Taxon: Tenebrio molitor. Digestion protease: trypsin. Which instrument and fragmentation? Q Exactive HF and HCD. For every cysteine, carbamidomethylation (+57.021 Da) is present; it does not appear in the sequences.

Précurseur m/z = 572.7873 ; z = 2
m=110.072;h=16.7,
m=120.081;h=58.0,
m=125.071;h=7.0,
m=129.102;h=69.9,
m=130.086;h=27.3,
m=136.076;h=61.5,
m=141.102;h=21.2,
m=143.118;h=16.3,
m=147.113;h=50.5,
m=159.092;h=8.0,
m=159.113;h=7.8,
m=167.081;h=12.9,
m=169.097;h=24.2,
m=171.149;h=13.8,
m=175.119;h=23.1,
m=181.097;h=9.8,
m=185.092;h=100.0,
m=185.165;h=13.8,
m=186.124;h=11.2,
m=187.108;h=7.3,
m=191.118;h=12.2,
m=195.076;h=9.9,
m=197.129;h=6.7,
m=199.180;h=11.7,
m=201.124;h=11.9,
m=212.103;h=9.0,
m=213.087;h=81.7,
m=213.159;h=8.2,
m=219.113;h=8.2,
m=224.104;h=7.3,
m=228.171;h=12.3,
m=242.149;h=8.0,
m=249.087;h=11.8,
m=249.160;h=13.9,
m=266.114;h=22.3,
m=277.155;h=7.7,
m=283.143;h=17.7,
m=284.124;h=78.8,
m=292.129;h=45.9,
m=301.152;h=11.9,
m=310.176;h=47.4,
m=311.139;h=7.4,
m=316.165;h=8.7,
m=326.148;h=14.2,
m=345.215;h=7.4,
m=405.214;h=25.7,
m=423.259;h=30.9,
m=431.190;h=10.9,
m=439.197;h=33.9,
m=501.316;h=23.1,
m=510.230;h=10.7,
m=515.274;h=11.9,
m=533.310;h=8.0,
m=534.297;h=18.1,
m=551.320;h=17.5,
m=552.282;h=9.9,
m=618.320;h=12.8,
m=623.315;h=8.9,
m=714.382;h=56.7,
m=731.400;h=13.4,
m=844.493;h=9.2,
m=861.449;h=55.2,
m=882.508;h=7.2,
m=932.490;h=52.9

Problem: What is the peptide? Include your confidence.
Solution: DPAFYQLYK
Conf.: 0.99
Also possible: n/a

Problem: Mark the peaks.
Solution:
147.11: y1
310.18: y2
423.26: y3
551.32: y4
714.38: y5
861.45: y6
932.49: y7
515.27: y8²⁺
213.09: b2
284.12: b3
431.19: b4
129.10: y1-H2O
130.09: y1-NH3
533.31: y4-H2O
534.30: y4-NH3
195.08: b2-H2O
266.11: b3-H2O
185.09: a2
141.10: internal-PA-CO
169.10: internal-PA
191.12: internal-AF-CO
219.11: internal-AF
242.15: internal-QL
249.16: internal-LY-CO
277.16: internal-LY
283.14: internal-FY-CO
292.13: internal-YQ
311.14: internal-FY
316.17: internal-PAF
405.21: internal-YQL
439.20: internal-FYQ
552.28: internal-FYQL
120.08: Imm-F
136.08: Imm-Y

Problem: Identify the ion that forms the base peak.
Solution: The peak at m/z 185.092 is a2: the first 2 residues (DP), charge 1+, minus CO.

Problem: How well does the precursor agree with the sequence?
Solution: m/z (calc) = 572.7873; error = 0.0 ppm.

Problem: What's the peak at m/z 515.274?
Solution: m/z 515.274 is due to y8²⁺, that is, the last 8 residues (PAFYQLYK), charge 2+.

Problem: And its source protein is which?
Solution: Uncharacterized protein (GEV33_011200, A0A8J6HC23), residues 1150 to 1158; the same sequence is also encoded elsewhere (other genes: 3).